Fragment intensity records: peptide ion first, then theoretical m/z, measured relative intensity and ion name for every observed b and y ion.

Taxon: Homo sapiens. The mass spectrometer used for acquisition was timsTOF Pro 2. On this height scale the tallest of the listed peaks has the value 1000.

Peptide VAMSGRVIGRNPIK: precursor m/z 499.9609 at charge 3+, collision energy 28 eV
m/z 357.250 intensiteit 254 "y3", m/z 446.207 intensiteit 351 "b5", m/z 555.349 intensiteit 464 "y10(2+)", m/z 598.865 intensiteit 314 "y11(2+)"
m/z 664.385 intensiteit 327 "y12(2+)", m/z 684.415 intensiteit 270 "y6", m/z 699.904 intensiteit 1000 "y13(2+)", m/z 896.568 intensiteit 274 "y8"

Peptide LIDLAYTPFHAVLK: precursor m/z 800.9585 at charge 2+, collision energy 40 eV
m/z 227.175 intensiteit 276 "b2", m/z 342.202 intensiteit 471 "b3", m/z 430.302 intensiteit 301 "y4", m/z 455.286 intensiteit 789 "b4"
m/z 526.324 intensiteit 1000 "b5", m/z 567.361 intensiteit 285 "y5", m/z 689.387 intensiteit 382 "b6", m/z 714.430 intensiteit 187 "y6"
m/z 811.482 intensiteit 565 "y7", m/z 912.530 intensiteit 362 "y8", m/z 1075.594 intensiteit 805 "y9", m/z 1146.631 intensiteit 419 "y10"
m/z 1259.715 intensiteit 159 "y11", m/z 1341.720 intensiteit 228 "b12", m/z 1374.742 intensiteit 345 "y12"

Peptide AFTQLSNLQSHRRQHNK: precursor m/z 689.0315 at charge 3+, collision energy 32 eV
m/z 219.113 intensiteit 824 "b2", m/z 448.219 intensiteit 333 "b4", m/z 561.303 intensiteit 65 "b5", m/z 648.335 intensiteit 1000 "b6"
m/z 752.896 intensiteit 889 "y12(2+)", m/z 809.438 intensiteit 588 "y13(2+)", m/z 873.467 intensiteit 712 "y14(2+)", m/z 923.991 intensiteit 902 "y15(2+)"

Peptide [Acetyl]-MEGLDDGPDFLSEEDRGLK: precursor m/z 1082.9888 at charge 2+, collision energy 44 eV
m/z 360.122 intensiteit 745 "b3", m/z 473.319 intensiteit 877 "y4", m/z 703.260 intensiteit 443 "b6", m/z 717.389 intensiteit 755 "y6"
m/z 933.464 intensiteit 528 "y8", m/z 1119.430 intensiteit 283 "b10", m/z 1193.616 intensiteit 104 "y10", m/z 1405.696 intensiteit 1000 "y12"

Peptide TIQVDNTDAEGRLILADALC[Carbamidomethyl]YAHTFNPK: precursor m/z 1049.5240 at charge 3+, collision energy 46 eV
m/z 215.139 intensiteit 647 "b2", m/z 244.166 intensiteit 517 "y2", m/z 343.198 intensiteit 546 "b3", m/z 358.208 intensiteit 329 "y3"
m/z 442.266 intensiteit 430 "b4", m/z 505.277 intensiteit 662 "y4", m/z 557.293 intensiteit 435 "b5", m/z 569.261 intensiteit 1000 "y9(2+)"
m/z 606.325 intensiteit 478 "y5", m/z 625.803 intensiteit 488 "y10(2+)", m/z 661.322 intensiteit 242 "y11(2+)", m/z 671.336 intensiteit 459 "b6"
m/z 707.352 intensiteit 657 "b13(2+)", m/z 718.835 intensiteit 473 "y12(2+)", m/z 743.383 intensiteit 522 "y6", m/z 754.354 intensiteit 329 "y13(2+)"
m/z 763.894 intensiteit 309 "b14(2+)", m/z 772.384 intensiteit 420 "b7", m/z 810.896 intensiteit 816 "y14(2+)", m/z 814.421 intensiteit 261 "y7"
m/z 820.436 intensiteit 623 "b15(2+)", m/z 855.955 intensiteit 333 "b16(2+)", m/z 867.438 intensiteit 565 "y15(2+)", m/z 887.411 intensiteit 319 "b8"
m/z 913.468 intensiteit 464 "b17(2+)", m/z 948.987 intensiteit 425 "b18(2+)", m/z 958.448 intensiteit 140 "b9", m/z 977.484 intensiteit 411 "y8"
m/z 1005.529 intensiteit 135 "b19(2+)", m/z 1030.541 intensiteit 184 "y18(2+)", m/z 1087.490 intensiteit 280 "b10", m/z 1130.581 intensiteit 580 "y20(2+)"
m/z 1137.515 intensiteit 401 "y9", m/z 1188.094 intensiteit 749 "y21(2+)", m/z 1238.618 intensiteit 391 "y22(2+)", m/z 1250.599 intensiteit 464 "y10"
m/z 1271.124 intensiteit 541 "b23(2+)", m/z 1295.640 intensiteit 411 "y23(2+)", m/z 1300.613 intensiteit 169 "b12", m/z 1321.636 intensiteit 420 "y11"
m/z 1321.648 intensiteit 411 "b24(2+)", m/z 1353.153 intensiteit 478 "y24(2+)", m/z 1395.182 intensiteit 551 "b25(2+)", m/z 1402.687 intensiteit 570 "y25(2+)"
m/z 1413.697 intensiteit 179 "b13", m/z 1436.663 intensiteit 338 "y12", m/z 1452.203 intensiteit 338 "b26(2+)", m/z 1466.717 intensiteit 454 "y26(2+)"
m/z 1500.730 intensiteit 246 "b27(2+)", m/z 1507.700 intensiteit 164 "y13", m/z 1526.781 intensiteit 97 "b14", m/z 1620.784 intensiteit 101 "y14"
m/z 1639.865 intensiteit 188 "b15"

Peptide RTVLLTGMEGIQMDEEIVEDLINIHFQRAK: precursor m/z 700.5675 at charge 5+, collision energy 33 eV
m/z 342.724 intensiteit 604 "b6(2+)", m/z 357.224 intensiteit 768 "b3", m/z 374.251 intensiteit 414 "y3", m/z 450.264 intensiteit 418 "y7(2+)"
m/z 470.309 intensiteit 1000 "b4", m/z 502.310 intensiteit 245 "y4", m/z 507.286 intensiteit 595 "y8(2+)", m/z 529.787 intensiteit 427 "b10(2+)"
m/z 563.828 intensiteit 482 "y9(2+)", m/z 583.393 intensiteit 327 "b5", m/z 586.329 intensiteit 191 "b11(2+)", m/z 620.370 intensiteit 550 "y10(2+)"
m/z 649.378 intensiteit 559 "y5", m/z 650.358 intensiteit 323 "b12(2+)", m/z 677.883 intensiteit 368 "y11(2+)", m/z 684.440 intensiteit 477 "b6"
m/z 715.878 intensiteit 368 "b13(2+)", m/z 741.462 intensiteit 282 "b7", m/z 742.404 intensiteit 604 "y12(2+)", m/z 773.392 intensiteit 364 "b14(2+)"
m/z 786.437 intensiteit 373 "y6", m/z 791.939 intensiteit 736 "y13(2+)", m/z 848.481 intensiteit 245 "y14(2+)", m/z 872.502 intensiteit 432 "b8"
m/z 899.521 intensiteit 332 "y7", m/z 902.434 intensiteit 396 "b16(2+)", m/z 913.002 intensiteit 577 "y15(2+)", m/z 977.523 intensiteit 332 "y16(2+)"
m/z 1001.545 intensiteit 354 "b9", m/z 1013.564 intensiteit 386 "y8", m/z 1035.037 intensiteit 532 "y17(2+)", m/z 1058.566 intensiteit 232 "b10"
m/z 1100.557 intensiteit 277 "y18(2+)", m/z 1164.586 intensiteit 382 "y19(2+)", m/z 1171.650 intensiteit 264 "b11", m/z 1299.709 intensiteit 277 "b12"

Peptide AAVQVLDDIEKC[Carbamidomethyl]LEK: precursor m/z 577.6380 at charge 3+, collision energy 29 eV
m/z 242.150 intensiteit 380 "b3", m/z 276.155 intensiteit 38 "y2", m/z 339.186 intensiteit 316 "y5(2+)", m/z 370.208 intensiteit 228 "b4"
m/z 389.239 intensiteit 570 "y3", m/z 517.763 intensiteit 414 "y8(2+)", m/z 549.270 intensiteit 460 "y4", m/z 575.276 intensiteit 473 "y9(2+)"
m/z 582.361 intensiteit 490 "b6", m/z 631.818 intensiteit 456 "y10(2+)", m/z 677.365 intensiteit 211 "y5", m/z 681.353 intensiteit 641 "y11(2+)"
m/z 728.379 intensiteit 211 "b13(2+)", m/z 745.382 intensiteit 696 "y12(2+)", m/z 794.916 intensiteit 1000 "y13(2+)", m/z 806.408 intensiteit 240 "y6"
m/z 830.435 intensiteit 405 "y14(2+)", m/z 919.492 intensiteit 177 "y7", m/z 1034.519 intensiteit 211 "y8", m/z 1149.546 intensiteit 173 "y9"
m/z 1262.630 intensiteit 38 "y10", m/z 1361.698 intensiteit 236 "y11"

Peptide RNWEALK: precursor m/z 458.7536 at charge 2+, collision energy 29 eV
m/z 260.197 intensiteit 340 "y2", m/z 271.151 intensiteit 284 "b2", m/z 331.234 intensiteit 528 "y3", m/z 457.231 intensiteit 609 "b3"
m/z 586.273 intensiteit 1000 "b4", m/z 646.356 intensiteit 354 "y5", m/z 657.310 intensiteit 723 "b5", m/z 760.399 intensiteit 244 "y6"
m/z 770.394 intensiteit 649 "b6"

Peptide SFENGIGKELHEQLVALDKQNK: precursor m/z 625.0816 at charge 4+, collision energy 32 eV
m/z 517.309 intensiteit 935 "y4", m/z 745.420 intensiteit 477 "y6", m/z 816.457 intensiteit 953 "y7", m/z 832.952 intensiteit 1000 "y14(2+)"
m/z 915.526 intensiteit 766 "y8", m/z 925.510 intensiteit 430 "y16(2+)", m/z 1028.610 intensiteit 122 "y9", m/z 1156.668 intensiteit 290 "y10"

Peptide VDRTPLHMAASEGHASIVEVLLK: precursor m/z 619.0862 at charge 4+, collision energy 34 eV
m/z 260.197 intensiteit 330 "y2", m/z 301.200 intensiteit 502 "y5(2+)", m/z 410.227 intensiteit 544 "b7(2+)", m/z 472.251 intensiteit 521 "b4"
m/z 472.349 intensiteit 451 "y4", m/z 475.747 intensiteit 195 "b8(2+)", m/z 511.266 intensiteit 498 "b9(2+)", m/z 546.785 intensiteit 507 "b10(2+)"
m/z 583.351 intensiteit 558 "y11(2+)", m/z 590.301 intensiteit 484 "b11(2+)", m/z 654.822 intensiteit 805 "b12(2+)", m/z 682.388 intensiteit 1000 "b6"
m/z 683.333 intensiteit 344 "b13(2+)", m/z 691.388 intensiteit 377 "y13(2+)", m/z 700.460 intensiteit 414 "y6", m/z 726.906 intensiteit 651 "y14(2+)"
m/z 762.425 intensiteit 344 "y15(2+)", m/z 787.381 intensiteit 535 "b15(2+)", m/z 813.544 intensiteit 335 "y7", m/z 819.447 intensiteit 600 "b7"
m/z 827.945 intensiteit 619 "y16(2+)", m/z 830.897 intensiteit 465 "b16(2+)", m/z 887.439 intensiteit 316 "b17(2+)", m/z 900.576 intensiteit 702 "y8"
m/z 950.488 intensiteit 377 "b8", m/z 971.614 intensiteit 377 "y9", m/z 1001.494 intensiteit 456 "b19(2+)", m/z 1001.543 intensiteit 437 "y19(2+)"
m/z 1051.028 intensiteit 702 "b20(2+)", m/z 1108.672 intensiteit 233 "y10", m/z 1165.694 intensiteit 354 "y11"